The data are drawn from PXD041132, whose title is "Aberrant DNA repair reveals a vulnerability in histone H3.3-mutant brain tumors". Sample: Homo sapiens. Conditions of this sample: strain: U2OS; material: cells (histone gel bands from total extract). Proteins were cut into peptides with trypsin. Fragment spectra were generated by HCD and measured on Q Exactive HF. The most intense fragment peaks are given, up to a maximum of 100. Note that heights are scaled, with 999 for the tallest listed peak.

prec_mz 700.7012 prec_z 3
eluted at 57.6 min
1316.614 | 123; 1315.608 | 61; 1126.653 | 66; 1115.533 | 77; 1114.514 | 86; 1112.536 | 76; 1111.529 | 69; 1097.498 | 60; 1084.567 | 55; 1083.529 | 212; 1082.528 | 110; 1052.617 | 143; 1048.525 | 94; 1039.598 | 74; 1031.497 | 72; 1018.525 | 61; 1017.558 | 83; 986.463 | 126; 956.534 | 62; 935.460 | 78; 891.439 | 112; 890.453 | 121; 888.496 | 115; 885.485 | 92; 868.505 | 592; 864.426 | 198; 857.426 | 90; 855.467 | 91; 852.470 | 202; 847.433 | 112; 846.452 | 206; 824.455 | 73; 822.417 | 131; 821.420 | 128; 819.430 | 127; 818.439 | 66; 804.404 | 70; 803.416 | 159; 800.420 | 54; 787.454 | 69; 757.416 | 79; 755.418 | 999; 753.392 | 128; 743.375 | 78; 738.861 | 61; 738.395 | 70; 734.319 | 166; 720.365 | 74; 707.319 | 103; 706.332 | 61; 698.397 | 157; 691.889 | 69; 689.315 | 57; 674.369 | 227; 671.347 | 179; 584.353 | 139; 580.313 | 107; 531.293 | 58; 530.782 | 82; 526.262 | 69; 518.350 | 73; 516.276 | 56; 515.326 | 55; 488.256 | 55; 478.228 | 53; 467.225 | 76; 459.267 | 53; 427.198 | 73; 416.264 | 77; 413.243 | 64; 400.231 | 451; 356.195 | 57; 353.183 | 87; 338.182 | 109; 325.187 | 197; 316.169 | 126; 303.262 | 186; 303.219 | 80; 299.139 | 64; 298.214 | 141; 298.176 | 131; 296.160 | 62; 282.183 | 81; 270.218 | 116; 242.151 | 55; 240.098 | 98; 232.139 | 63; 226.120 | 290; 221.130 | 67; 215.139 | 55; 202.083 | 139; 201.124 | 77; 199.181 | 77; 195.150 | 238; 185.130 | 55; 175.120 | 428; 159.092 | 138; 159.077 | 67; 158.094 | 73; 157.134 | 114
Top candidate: SNPQVYMDIK[Propionyl]IGNK[Propionyl]PAGR
Conf.: very likely
Other candidates: none in contention
Modified residues: propionylation on K10 and propionylation on K14
Formula: C92H150N26O28S
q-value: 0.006
Source protein: Peptidyl-prolyl cis-trans isomerase E (PPIE, Q9UNP9)
Precursor neutral mass: 2099.082 Da
Residues the ladder does not order: S1-N2, Y6-I9, P15-A16
Ions assigned:
  158.094 y1-NH3
  175.120 y1
  202.083 b2
  226.120 PAG internal
  232.139 y2
  299.139 b3
  325.187 PQV internal
  356.195 GNK[Propionyl] internal
  400.231 y4
  413.243 DIK[Propionyl] internal
  427.198 b4
  526.262 b5
  584.353 y5
  698.397 y6
  734.319 PQVYMD internal
  738.395 y7-NH3
  755.418 y7
  868.505 y8
  890.453 b15-H2O 2+
  1052.617 y9